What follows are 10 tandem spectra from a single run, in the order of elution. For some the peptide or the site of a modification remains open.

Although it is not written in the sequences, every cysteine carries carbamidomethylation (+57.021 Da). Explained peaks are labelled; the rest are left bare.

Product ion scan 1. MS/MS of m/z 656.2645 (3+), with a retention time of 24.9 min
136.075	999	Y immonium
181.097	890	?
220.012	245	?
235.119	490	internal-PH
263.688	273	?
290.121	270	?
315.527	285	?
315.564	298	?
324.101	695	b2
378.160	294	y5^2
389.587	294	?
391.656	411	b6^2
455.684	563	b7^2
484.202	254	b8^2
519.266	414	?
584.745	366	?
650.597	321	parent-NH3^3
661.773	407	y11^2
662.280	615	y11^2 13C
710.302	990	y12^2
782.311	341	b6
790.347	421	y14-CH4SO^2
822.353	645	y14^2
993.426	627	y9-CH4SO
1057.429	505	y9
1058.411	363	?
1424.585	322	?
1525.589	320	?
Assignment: YCHSPHQGSSACM[Oxidation]LCR (confidence 90%)
Calculated mass: 1965.7702 Da
Mass error: +0.7 ppm
Share of listed intensity explained: 66%
Protein: Dickkopf-related protein 2 (Dkk2, Q9QYZ8)

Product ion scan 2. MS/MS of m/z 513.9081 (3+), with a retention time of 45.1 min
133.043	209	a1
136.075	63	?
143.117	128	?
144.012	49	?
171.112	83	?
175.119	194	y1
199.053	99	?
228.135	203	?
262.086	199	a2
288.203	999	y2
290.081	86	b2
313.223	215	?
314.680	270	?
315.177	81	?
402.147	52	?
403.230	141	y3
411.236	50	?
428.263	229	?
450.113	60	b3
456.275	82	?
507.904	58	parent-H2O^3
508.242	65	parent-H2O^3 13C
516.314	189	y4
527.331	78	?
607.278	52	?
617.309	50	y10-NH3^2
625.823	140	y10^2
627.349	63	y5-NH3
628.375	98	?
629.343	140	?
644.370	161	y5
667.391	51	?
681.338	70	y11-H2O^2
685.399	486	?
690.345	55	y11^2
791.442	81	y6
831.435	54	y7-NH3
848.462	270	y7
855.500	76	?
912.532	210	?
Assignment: CECNKGFQLDIR (confidence 99%)
Calculated mass: 1538.6970 Da
Mass error: +3.6 ppm
Share of listed intensity explained: 53%
Protein: Fibrillin-1 (Fbn1, Q61554)

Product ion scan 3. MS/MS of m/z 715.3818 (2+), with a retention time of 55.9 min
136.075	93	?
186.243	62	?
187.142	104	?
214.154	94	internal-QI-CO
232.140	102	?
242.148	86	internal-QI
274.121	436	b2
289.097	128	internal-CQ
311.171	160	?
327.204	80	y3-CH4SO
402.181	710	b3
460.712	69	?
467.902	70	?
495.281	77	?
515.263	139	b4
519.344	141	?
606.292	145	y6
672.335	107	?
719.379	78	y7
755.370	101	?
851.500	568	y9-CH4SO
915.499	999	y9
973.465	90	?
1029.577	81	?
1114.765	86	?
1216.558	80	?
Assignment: LCQIPVLGASM[Oxidation]PK (confidence 90%)
Calculated mass: 1428.7469 Da
Mass error: +1.5 ppm
Share of listed intensity explained: 71%
Protein: Latent-transforming growth factor beta-binding protein 1 (Ltbp1, Q8CG19)

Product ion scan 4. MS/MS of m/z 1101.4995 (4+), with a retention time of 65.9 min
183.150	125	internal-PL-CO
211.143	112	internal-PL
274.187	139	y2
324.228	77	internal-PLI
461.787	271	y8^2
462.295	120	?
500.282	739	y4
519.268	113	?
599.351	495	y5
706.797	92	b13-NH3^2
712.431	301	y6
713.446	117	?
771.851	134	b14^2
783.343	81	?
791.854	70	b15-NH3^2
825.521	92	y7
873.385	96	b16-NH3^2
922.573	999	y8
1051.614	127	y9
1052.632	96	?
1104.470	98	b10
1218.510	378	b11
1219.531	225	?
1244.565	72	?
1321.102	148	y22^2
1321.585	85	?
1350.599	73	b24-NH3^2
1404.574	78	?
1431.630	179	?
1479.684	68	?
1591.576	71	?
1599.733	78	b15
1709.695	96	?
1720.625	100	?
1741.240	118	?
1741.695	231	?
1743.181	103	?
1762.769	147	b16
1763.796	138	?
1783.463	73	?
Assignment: VRAEGQSCESNPNLGYPCNHVM[Oxidation]LSCCEGEEPLIVPEVR (confidence 90%)
Calculated mass: 4401.9545 Da
Mass error: +3.3 ppm
Share of listed intensity explained: 69%
Protein: Fibulin-2 (Fbln2, P37889)

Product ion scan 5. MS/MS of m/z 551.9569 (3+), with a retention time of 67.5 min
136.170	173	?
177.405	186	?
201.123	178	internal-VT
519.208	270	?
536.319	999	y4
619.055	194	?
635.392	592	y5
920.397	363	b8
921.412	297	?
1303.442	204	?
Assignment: TTKDFPDDVVTFIR (confidence 60%)

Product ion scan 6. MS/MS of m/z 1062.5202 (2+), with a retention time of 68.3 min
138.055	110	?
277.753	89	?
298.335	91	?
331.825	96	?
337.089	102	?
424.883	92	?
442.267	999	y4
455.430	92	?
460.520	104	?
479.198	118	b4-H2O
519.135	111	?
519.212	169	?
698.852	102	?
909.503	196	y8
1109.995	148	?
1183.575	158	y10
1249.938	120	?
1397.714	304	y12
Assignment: FTTM[Oxidation]MVTLNCPELQPPTK (confidence 50%); FTTMM[Oxidation]VTLNCPELQPPTK (confidence 10%)

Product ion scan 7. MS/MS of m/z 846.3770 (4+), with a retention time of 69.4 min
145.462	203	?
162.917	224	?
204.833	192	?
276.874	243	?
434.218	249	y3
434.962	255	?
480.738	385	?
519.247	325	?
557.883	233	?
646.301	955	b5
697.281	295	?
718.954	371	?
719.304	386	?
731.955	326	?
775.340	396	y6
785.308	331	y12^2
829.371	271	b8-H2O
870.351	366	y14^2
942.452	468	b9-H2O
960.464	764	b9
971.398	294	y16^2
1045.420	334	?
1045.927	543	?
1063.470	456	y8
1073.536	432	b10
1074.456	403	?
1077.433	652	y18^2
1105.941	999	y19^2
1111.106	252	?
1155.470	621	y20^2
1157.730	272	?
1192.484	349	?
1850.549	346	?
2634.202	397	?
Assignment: QICPFGSGIIVGPDDSAVDM[Oxidation]DECKEPDVCR (confidence 90%)
Calculated mass: 3381.4622 Da
Mass error: +4.9 ppm
Share of listed intensity explained: 53%
Protein: Fibrillin-1 (Fbn1, Q61554)

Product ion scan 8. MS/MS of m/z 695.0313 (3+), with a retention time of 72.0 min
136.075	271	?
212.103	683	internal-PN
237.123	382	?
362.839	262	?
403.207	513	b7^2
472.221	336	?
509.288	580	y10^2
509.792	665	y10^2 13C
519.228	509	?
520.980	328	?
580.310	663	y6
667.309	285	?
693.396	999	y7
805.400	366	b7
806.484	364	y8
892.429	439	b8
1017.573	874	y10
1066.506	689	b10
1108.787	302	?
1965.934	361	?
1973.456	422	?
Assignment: M[Oxidation]LRFPSGSSSPNILASFAGK (confidence 90%)
Calculated mass: 2082.0568 Da
Mass error: +7.3 ppm
Share of listed intensity explained: 66%
Protein: Coiled-coil domain-containing protein 80 (Ccdc80, Q8R2G6)

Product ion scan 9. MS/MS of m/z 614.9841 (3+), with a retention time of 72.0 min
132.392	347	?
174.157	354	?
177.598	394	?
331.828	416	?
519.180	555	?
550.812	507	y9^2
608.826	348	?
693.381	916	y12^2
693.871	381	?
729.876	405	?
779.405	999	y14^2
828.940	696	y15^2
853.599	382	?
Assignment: ADVGDAVDTALEQLNRR (confidence 90%)
Calculated mass: 1841.9232 Da
Mass error: +4.0 ppm
Share of listed intensity explained: 47%

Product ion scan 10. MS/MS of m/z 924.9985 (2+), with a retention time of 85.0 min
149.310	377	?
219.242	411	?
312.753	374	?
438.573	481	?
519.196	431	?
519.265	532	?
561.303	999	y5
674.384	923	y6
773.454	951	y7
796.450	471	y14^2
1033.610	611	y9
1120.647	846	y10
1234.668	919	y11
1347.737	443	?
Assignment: EQPFINSFLVLPSTTR (confidence 99%)
Calculated mass: 1847.9781 Da
Mass error: +2.3 ppm
Share of listed intensity explained: 65%
Protein: Immunoglobulin superfamily member 10 (Igsf10, Q3V1M1)

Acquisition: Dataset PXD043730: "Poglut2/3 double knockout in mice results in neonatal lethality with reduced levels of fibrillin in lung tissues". This one is from Mus musculus. Digestion: trypsin. Instrument = Q Exactive; fragmentation = HCD.